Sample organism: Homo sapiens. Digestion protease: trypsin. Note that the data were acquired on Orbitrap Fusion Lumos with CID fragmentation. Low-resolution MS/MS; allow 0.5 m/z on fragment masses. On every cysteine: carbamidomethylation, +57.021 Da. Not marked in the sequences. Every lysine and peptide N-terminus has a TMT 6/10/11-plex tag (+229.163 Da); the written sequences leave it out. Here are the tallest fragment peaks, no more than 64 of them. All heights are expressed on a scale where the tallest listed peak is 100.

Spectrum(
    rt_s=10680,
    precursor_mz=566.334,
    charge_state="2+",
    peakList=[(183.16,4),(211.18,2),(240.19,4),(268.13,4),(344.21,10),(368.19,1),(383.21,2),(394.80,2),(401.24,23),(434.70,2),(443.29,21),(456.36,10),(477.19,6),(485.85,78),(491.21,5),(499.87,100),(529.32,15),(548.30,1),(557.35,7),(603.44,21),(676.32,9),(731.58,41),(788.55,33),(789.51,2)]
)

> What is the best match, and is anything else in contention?
  LIFQGPID (confidence 85%)
  LIFQGPLD (confidence 15%)

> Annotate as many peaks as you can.
344.21 y3
383.21 y4-H2O
401.24 y4
456.36 b2
529.32 y5
557.35 prec-H2O++
603.44 b3
676.32 y6
731.58 b4
788.55 b5

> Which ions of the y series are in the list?
y3, y4, y5 and y6.

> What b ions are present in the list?
b2, b3, b4 and b5.

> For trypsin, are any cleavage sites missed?
Zero missed sites.